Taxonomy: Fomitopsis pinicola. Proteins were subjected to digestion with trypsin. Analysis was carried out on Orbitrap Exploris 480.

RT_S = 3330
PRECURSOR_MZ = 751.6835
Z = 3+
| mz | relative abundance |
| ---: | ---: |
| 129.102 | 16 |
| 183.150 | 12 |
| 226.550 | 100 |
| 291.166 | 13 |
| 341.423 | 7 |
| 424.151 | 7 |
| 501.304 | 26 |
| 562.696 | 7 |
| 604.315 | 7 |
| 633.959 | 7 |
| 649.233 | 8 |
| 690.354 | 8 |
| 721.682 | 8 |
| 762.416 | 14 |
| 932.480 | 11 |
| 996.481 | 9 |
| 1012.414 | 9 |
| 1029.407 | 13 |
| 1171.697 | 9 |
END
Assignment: EGDGTDQSKEPLSM(ox)FNPIGSK
Certainty: 60%
Measured neutral mass: 2252.029 Da
Peak annotations: 129.102 = y1-H2O, 291.166 = y3, 501.304 = y5, 762.416 = y7, 932.480 = y9-CH4SO, 996.481 = y9, 1029.407 = b10-H2O